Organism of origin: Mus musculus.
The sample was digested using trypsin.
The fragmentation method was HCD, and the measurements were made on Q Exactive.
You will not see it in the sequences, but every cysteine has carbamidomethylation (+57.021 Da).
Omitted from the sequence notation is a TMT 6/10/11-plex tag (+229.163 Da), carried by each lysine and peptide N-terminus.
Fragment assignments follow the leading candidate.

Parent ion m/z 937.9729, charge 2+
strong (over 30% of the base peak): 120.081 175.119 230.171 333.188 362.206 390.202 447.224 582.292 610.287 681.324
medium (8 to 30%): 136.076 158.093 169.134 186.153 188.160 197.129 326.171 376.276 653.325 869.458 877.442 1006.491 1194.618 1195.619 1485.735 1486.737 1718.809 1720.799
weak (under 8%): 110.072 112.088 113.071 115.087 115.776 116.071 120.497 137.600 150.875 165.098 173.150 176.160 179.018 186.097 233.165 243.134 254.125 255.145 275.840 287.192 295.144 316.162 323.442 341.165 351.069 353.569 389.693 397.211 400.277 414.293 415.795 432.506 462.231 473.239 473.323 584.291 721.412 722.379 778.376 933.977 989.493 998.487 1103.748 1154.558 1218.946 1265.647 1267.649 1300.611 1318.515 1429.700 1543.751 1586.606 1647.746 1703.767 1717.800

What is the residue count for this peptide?
Length: 14 residues.

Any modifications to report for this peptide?
No.

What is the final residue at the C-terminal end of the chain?
Residue: arginine (R).

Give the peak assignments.
175.119 -> y1; 333.188 -> y3; 462.231 -> y4; 722.379 -> y6; 869.458 -> y7; 998.487 -> y8; 1194.618 -> y10; 1265.647 -> y11; 1485.735 -> y13; 390.202 -> b1; 447.224 -> b2; 610.287 -> b3; 681.324 -> b4; 778.376 -> b5; 877.442 -> b6; 1006.491 -> b7; 1300.611 -> b9; 158.093 -> y1-NH3; 316.162 -> y3-NH3; 362.206 -> a1; 582.292 -> a3; 653.325 -> a4; 169.134 -> int. PV-CO; 197.129 -> int. PV; 243.134 -> int. LE; 295.144 -> int. FF; 326.171 -> int. PVE; 397.211 -> int. APVE; 473.239 -> int. PVEF; 112.088 -> imm R-NH3; 120.081 -> imm F; 136.076 -> imm Y; 230.171 -> intact tag; 1195.619 -> y10+i; 1486.737 -> y13+i

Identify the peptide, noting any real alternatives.
CGYAPVEFFLEGTR
Confidence in the match: near certain, 99%

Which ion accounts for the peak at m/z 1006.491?
At m/z 1006.491 the ion is b7, which denotes the first 7 residues (CGYAPVE), charge 1+.

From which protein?
Dihydroxyacetone phosphate acyltransferase (Gnpat, P98192), residues 232 to 245.